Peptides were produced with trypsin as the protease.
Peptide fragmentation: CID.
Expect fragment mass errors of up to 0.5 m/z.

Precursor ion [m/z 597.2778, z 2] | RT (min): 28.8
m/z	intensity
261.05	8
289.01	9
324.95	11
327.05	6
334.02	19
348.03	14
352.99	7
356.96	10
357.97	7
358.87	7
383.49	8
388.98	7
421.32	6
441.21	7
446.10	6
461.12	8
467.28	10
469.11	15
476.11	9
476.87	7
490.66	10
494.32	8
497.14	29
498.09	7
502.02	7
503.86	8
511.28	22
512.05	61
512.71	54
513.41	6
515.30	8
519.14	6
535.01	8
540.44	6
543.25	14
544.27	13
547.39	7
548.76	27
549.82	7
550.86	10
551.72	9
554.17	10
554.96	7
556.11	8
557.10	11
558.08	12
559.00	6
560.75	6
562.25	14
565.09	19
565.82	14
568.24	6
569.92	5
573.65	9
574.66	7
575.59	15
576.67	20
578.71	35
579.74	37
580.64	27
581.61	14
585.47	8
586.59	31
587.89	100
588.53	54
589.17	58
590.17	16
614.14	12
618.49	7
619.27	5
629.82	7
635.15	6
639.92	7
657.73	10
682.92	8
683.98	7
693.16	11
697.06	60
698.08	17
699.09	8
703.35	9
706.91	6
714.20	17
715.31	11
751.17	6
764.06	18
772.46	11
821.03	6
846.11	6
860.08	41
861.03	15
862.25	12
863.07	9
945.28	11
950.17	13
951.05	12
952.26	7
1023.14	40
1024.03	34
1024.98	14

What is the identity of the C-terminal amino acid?
K = lysine.

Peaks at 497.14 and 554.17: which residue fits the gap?
The observed gap, 57.03, agrees with the residue mass of glycine (G), 57.02.

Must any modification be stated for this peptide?
None to report.

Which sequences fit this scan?
AVYYGEYSNK, almost certain, 99%

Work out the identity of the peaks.
y2 (261.05), y3 (348.03), y6 (697.06), y7 (860.08), y8 (1023.14), y8++ (512.05), b3 (334.02), b4 (497.14), b5 (554.17), b7 (846.11), a4 (469.11), precursor-H2O++ (587.89), precursor-NH3++ (589.17), b4 isotope (498.09), y6 isotope (698.08), y7 isotope (861.03)

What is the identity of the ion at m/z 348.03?
Ion: y3. m/z: 348.03. Corresponds to the last 3 residues (SNK), charge 1+.

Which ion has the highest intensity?
That peak, m/z 587.89, is precursor-H2O++: the whole peptide after loss of water.